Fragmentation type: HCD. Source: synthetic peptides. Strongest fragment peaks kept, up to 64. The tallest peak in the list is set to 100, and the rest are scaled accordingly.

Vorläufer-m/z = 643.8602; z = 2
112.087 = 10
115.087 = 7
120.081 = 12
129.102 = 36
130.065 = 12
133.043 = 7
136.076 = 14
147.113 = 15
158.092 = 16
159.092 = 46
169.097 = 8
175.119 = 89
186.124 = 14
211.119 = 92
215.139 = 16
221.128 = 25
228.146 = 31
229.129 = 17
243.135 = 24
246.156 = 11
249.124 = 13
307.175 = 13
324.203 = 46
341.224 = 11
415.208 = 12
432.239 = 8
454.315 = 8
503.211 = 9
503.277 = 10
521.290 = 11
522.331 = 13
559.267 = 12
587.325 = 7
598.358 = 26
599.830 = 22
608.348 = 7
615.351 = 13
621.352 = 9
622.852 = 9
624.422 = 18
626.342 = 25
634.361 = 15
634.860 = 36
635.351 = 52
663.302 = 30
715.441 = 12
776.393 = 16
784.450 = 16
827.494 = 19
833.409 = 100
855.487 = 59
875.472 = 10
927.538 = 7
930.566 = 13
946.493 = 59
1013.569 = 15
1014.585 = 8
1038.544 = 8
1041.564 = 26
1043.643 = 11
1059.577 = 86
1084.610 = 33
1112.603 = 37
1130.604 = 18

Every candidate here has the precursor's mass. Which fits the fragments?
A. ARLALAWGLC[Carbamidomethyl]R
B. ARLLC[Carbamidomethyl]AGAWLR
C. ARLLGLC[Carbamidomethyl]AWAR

Result: C, ARLLGLC[Carbamidomethyl]AWAR. Matched b and y ions by option: 8 for A, 9 for B and 18 for C.

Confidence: 0.99
Assigned peaks: Imm-R-NH3 (112.087); Imm-C(cam) (133.043); y(1)-NH3 (158.092); Imm-W (159.092); y(1) (175.119); b(2)-NH3 (211.119); b(2) (228.146); y(2)-NH3 (229.129); y(2) (246.156); b(3)-NH3 (324.203); y(3)-NH3 (415.208); y(3) (432.239); b(4) (454.315); y(4) (503.277); b(9)++ (521.290); y(10)-NH3++ (599.830); y(10)++ (608.348); b(6) (624.422); precursor-H2O++ (634.860); precursor-NH3++ (635.351); y(5) (663.302); y(6) (776.393); b(7) (784.450); a(8) (827.494); y(7) (833.409); b(8) (855.487); y(8) (946.493); a(9) (1013.569); b(9) (1041.564); y(9) (1059.577); a(10) (1084.610); b(10) (1112.603)